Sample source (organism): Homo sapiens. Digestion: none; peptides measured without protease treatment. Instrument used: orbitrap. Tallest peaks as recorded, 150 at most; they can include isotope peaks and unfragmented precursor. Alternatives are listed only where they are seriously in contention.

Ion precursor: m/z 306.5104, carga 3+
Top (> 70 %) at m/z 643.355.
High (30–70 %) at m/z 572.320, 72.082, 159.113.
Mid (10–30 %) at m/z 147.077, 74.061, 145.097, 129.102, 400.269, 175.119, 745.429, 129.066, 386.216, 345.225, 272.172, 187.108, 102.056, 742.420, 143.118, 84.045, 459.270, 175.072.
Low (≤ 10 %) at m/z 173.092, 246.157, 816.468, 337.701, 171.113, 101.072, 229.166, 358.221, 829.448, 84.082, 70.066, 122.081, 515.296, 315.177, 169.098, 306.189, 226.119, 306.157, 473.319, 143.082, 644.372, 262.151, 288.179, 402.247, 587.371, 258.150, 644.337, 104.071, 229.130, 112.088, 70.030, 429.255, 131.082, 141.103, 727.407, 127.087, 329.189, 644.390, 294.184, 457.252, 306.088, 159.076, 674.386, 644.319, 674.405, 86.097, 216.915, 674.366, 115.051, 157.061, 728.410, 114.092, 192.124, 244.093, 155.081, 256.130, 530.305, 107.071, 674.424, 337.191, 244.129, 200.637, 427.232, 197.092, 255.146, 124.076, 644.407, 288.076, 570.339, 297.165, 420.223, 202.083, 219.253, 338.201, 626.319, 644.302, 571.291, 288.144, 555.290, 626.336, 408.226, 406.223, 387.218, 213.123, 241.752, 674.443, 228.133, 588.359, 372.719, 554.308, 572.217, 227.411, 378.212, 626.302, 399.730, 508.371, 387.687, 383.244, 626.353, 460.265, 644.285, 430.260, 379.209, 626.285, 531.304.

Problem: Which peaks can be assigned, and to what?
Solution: 175.119 = y1, 345.225 = y3, 473.319 = y4, 294.184 = y5^2, 674.386 = y6, 337.701 = y6^2, 745.429 = y7, 816.468 = y8, 173.092 = b2, 244.129 = b3, 570.339 = y5-NH3, 329.189 = y6-NH3^2, 399.730 = y8-H2O^2, 155.081 = b2-H2O, 226.119 = b3-H2O, 555.290 = b6-H2O, 74.061 = a1, 145.097 = a2, 84.082 = K-NH3 immonium, 86.097 = L/I immonium, 112.088 = R-NH3 immonium, 338.201 = y6^2 13C

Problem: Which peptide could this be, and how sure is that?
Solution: TAASNKGLR
Match confidence: high, 99%
Other candidates: none close
Probable co-eluting peptide: SSVAGDKPR [z=3] - 175.072 = b2, 272.172 = y2, 400.269 = y3, 515.296 = y4, 643.355 = y6, 742.420 = y7, 829.448 = y8